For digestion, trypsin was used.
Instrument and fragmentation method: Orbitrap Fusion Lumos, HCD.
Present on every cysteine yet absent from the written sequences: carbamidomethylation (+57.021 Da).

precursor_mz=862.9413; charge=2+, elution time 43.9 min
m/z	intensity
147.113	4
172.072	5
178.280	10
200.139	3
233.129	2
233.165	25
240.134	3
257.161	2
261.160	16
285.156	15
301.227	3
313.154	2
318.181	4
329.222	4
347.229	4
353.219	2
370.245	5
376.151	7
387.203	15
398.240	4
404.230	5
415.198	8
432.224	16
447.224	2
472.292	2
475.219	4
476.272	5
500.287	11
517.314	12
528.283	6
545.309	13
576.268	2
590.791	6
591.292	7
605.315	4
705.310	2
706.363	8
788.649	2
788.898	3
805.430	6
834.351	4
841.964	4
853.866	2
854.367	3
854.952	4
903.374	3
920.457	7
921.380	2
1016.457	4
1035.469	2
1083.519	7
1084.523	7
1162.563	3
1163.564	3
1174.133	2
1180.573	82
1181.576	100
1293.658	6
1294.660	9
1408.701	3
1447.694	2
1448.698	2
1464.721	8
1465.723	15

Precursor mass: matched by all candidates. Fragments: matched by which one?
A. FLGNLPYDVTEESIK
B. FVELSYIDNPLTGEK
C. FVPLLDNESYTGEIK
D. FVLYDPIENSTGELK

A.

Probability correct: 99%
Peak annotations: y1 (147.11), y3 (347.23), y4 (476.27), y5 (605.32), y6 (706.36), y9 (1083.52), y10 (1180.57), y10++ (590.79), y11 (1293.66), y13 (1464.72), b2 (261.16), b3 (318.18), b4 (432.22), b5 (545.31), b7 (805.43), b8 (920.46), y3-H2O (329.22), y10-H2O (1162.56), b4-NH3 (415.20), b5-NH3 (528.28), a2 (233.17), a4 (404.23), a5 (517.31), int. GN (172.07), int. LGN (285.16), int. PYD (376.15), int. LGNL (398.24), int. PYDV (475.22), int. PYDVT (576.27), int. PYDVTE (705.31), y10++ isotope (591.29), y9 isotope (1084.52), y10-H2O isotope (1163.56), y10 isotope (1181.58), y11 isotope (1294.66)